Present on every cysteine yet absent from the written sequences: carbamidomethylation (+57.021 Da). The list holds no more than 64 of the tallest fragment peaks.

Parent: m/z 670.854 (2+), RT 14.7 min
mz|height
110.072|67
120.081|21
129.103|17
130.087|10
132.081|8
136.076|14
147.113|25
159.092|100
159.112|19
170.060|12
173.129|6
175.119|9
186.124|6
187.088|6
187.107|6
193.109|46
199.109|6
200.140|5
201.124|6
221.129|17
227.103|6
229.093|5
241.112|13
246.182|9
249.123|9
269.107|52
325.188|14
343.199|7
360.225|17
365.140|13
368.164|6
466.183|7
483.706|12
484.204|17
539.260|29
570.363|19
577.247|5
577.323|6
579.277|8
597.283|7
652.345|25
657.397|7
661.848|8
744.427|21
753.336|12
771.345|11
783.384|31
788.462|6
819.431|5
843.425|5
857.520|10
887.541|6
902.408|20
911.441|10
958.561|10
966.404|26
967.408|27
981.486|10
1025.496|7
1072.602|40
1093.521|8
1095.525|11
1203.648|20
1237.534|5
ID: HMNTISSPINVK, probability 99%
Calculated mass: 1339.6918 Da | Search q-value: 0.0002 | Source protein: ATP-dependent 6-phosphofructokinase (PF3D7_1128300, Q8II80) | Protein positions: 1413-1424 | Measured neutral mass: 1339.693 Da | Residues whose order the peaks leave open: P8-I9
Fragment annotation: {"110.072": "Imm-H", "129.103": "y1-H2O", "130.087": "y1-NH3", "147.113": "y1", "173.129": "internal IS-CO", "201.124": "internal IS", "241.112": "a2", "246.182": "y2", "269.107": "b2", "325.188": "internal PIN", "343.199": "y3-NH3", "360.225": "y3", "365.140": "b3-H2O", "466.183": "b4-H2O", "484.204": "b4", "539.260": "b10-H2O^2", "570.363": "y5", "579.277": "b5-H2O", "597.283": "b5", "657.397": "y6", "661.848": "precursor-H2O^2", "744.427": "y7", "753.336": "b7-H2O", "771.345": "b7", "857.520": "y8", "958.561": "y9", "981.486": "b9", "1072.602": "y10", "1095.525": "b10", "1203.648": "y11"}

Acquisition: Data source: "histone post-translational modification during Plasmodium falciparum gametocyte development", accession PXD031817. Origin (species): Plasmodium falciparum 3D7. Experimental condition: strain: 3D7; material: gametocytes; extract: acid-extracted histones, in-gel digest. The peptides result from digestion with trypsin. Spectra were acquired on Q Exactive Plus.